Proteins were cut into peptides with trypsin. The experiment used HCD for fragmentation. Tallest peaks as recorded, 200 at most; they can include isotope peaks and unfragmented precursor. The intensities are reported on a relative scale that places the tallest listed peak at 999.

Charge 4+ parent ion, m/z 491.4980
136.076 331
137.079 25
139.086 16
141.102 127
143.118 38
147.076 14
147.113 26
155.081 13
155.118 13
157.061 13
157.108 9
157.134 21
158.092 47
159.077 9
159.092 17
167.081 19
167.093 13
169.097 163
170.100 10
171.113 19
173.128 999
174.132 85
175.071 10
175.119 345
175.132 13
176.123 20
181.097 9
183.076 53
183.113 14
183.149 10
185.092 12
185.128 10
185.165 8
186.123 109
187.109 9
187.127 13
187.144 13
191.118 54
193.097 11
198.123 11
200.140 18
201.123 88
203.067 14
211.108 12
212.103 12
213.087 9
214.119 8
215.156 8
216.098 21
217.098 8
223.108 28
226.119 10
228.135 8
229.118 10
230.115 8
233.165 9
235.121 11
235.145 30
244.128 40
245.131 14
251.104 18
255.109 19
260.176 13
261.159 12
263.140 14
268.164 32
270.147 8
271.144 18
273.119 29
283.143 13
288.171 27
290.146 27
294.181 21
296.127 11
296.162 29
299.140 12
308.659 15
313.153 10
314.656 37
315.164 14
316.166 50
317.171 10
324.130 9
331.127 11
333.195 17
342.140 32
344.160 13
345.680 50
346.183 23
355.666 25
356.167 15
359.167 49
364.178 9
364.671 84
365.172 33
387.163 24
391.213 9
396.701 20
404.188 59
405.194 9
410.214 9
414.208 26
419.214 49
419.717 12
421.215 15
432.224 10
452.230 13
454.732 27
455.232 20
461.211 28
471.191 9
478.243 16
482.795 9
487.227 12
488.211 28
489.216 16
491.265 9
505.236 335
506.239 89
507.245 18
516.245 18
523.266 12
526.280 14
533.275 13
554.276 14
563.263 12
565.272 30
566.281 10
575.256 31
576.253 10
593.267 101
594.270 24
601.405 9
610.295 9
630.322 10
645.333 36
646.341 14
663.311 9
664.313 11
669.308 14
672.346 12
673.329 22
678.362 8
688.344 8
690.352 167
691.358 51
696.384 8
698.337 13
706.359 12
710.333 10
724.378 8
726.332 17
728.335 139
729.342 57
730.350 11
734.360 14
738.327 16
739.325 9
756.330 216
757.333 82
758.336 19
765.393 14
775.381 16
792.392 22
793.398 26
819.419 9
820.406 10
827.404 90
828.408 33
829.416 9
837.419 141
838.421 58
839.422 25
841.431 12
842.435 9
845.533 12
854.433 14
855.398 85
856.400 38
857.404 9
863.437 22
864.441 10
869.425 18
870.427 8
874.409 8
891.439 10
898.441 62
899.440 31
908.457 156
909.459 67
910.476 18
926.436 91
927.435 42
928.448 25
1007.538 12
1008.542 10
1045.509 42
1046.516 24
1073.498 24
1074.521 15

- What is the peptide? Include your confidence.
  SLSDRFSYVAFK(+57.02)TNDR
Probability correct: 90%
Other candidates: none

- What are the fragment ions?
  136.076 Imm-Y
137.079 Imm-Y 13C
143.118 int. VA-CO
157.108 y1-H2O
158.092 y1-NH3
171.113 int. VA
173.128 a2
174.132 a2 13C
175.071 int. SD-CO
175.119 y1
176.123 y1 13C
183.113 b2-H2O
201.123 b2
203.067 int. SD
216.098 int. TN
223.108 int. SY-CO
235.145 int. YV-CO
251.104 int. SY
263.140 int. YV
270.147 b3-H2O
273.119 y2-NH3
290.146 y2
331.127 int. TND
333.195 int. FK(+57.02)
345.680 y5(2+)
346.183 y5(2+) 13C
359.167 int. SDR
387.163 y3-NH3
404.188 y3
405.194 y3 13C
419.214 y6(2+)
419.717 y6(2+) 13C
454.732 y7(2+)
455.232 y7(2+) 13C
487.227 y4-H2O
488.211 y4-NH3
489.216 y4-NH3 13C
505.236 y4
506.239 int. SDRF
507.245 int. SDRF 13C
516.245 int. K(+57.02)TND
672.346 y5-H2O
673.329 y5-NH3
688.344 b6-H2O
690.352 y5
691.358 y5 13C
837.419 y6
838.421 y6 13C
839.422 y6 13C2
891.439 y7-NH3
908.457 y7
909.459 y7 13C